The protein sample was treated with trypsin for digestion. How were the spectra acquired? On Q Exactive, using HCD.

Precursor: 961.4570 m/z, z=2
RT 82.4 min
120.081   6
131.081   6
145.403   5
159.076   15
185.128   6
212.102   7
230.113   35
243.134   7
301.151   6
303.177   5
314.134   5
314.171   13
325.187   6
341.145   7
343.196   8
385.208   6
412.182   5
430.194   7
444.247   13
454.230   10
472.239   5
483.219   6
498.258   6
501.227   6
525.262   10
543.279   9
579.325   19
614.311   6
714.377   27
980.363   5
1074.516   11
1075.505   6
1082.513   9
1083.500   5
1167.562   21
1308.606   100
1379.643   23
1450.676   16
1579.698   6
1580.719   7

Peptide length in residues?
19 residues long.

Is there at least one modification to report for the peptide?
No, none.

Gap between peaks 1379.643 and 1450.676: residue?
The interval measures 71.033 and matches alanine (A), residue mass 71.037.

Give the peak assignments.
{"a(2)": 131.081, "b(2)": 159.076, "internal-AL": 185.128, "b(3)-H2O": 212.102, "b(3)": 230.113, "internal-LE": 243.134, "y(3)": 303.177, "internal-PES": 314.134, "internal-ALE": 314.171, "b(4)-H2O": 325.187, "b(4)": 343.196, "internal-AALE": 385.208, "a(5)": 444.247, "b(5)-H2O": 454.230, "b(5)": 472.239, "b(6)-H2O": 525.262, "b(6)": 543.279, "y(5)": 579.325, "b(7)": 614.311, "y(10)": 1082.513, "y(12)": 1308.606, "y(13)": 1379.643, "y(14)": 1450.676}

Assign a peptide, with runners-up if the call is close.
{"SAALEAAPESAETDYLAGR": "99%"}